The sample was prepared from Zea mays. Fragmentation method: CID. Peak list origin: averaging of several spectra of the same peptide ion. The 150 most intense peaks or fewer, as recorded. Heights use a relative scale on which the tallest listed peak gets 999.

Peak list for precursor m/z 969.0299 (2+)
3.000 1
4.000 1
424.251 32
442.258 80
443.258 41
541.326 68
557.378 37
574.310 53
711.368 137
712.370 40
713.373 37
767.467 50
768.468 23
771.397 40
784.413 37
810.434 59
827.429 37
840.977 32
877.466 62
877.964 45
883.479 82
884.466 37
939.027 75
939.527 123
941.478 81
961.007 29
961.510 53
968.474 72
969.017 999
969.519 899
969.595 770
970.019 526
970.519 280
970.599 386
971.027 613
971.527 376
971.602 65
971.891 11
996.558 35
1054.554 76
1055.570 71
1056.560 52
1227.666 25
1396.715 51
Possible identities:
- IAVSAVDNIIMVHQIDAK 0.90
Chemical formula: C85H145N23O26S; Monoisotopic mass: 1936.0452 Da; Bonds covered: 8 of 17
Annotation:
p^2	969.017
p^2+i	969.519
p^2+2i	970.019
p^2+3i	970.519
y6	711.368
b9	883.479
y8	941.478
b5	442.258
y9	1054.554
y9+i	1055.570
b6	541.326
y7	810.434
y5	574.310
y9+2i	1056.560
y12	1396.715
b5+i	443.258
y6+i	712.370
y6+2i	713.373
y15^2	827.429
b10	996.558
b5-18	424.251